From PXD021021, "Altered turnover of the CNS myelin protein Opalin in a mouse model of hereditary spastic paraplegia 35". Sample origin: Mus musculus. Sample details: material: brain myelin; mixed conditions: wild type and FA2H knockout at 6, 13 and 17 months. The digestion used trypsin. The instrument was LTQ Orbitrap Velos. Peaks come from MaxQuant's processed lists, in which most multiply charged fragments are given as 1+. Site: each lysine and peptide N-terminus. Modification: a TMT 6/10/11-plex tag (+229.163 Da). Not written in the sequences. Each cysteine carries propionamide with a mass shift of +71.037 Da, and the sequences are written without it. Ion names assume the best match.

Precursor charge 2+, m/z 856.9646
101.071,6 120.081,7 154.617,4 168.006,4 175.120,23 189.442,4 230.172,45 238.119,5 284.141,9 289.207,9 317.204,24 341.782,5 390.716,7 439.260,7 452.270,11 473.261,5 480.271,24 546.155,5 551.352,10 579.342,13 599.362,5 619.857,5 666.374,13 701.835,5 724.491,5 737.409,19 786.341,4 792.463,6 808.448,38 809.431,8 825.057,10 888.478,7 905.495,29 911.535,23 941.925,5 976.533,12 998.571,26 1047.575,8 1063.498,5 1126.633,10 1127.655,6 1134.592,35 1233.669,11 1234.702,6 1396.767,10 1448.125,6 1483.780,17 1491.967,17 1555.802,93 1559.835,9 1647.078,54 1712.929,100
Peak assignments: 175.120 [y1] | 976.533 [y9] | 1047.575 [y10] | 1134.592 [y11] | 1233.669 [y12] | 317.204 [b1] | 480.271 [b2] | 579.342 [b3] | 666.374 [b4] | 737.409 [b5] | 808.448 [b6] | 905.495 [b7] | 888.478 [y8-NH3] | 289.207 [a1] | 452.270 [a2] | 551.352 [a3] | 1712.929 [parent] | 101.071 [imm(Q)] | 120.081 [imm(F)] | 230.172 [whole tag]
Best hit: SYVSAAPSAFQSLR (99%)
PTMs: only the fixed ones | Elemental formula: C74[13C]4H122N19[15N]O23 | Error: +2.9 ppm | Matched intensity: 53% | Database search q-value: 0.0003 | Protein's organism: Mus musculus | Observed mass: 1711.915 Da